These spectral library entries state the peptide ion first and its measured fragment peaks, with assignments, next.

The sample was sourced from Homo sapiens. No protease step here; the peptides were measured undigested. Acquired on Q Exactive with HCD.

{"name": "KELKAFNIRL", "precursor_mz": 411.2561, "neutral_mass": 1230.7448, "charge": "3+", "m_z": [86.097,95.086,102.055,102.092,104.071,110.071,114.565,120.081,122.081,123.117,129.102,132.102,136.076,141.066,143.094,145.049,156.102,159.076,162.076,173.080,184.133,184.169,190.124,193.138,202.107,215.139,216.123,227.139,241.118,243.145,245.149,250.154,264.667,284.185,284.683,324.217,325.722,334.727,345.242,367.885,373.561,384.735,391.743,401.287,405.580,416.225,425.774,426.275,431.269,434.780,445.945,485.286,487.811,501.303,515.331,526.325,528.330,543.327,552.333,567.364,585.374,662.397,685.390,733.434], "h": [0.562,0.062,0.079,0.104,0.213,0.102,0.063,0.266,0.187,0.885,0.550,0.196,0.192,0.062,0.638,0.106,0.054,0.083,0.060,0.080,0.246,0.060,0.099,0.227,1.000,0.068,0.247,0.080,0.057,0.105,0.178,0.210,0.063,0.259,0.375,0.073,0.064,0.123,0.059,0.177,0.068,0.250,0.056,0.114,0.475,0.084,0.083,0.092,0.116,0.058,0.061,0.292,0.068,0.085,0.206,0.083,0.056,0.197,0.127,0.054,0.084,0.145,0.124,0.216], "label": ["immonium L/I","","immonium E","","","","","immonium F","","","","y1","","","","","","","","","","","","","","","","","b2-NH3","","","","","","","","","","","","","","","y3","parent-NH3^3","","","","y7^2","","","","y8^2","","y4","","","y9-H2O^2","y9^2","","","y5","","y6"]}
Estimated probability: 0.99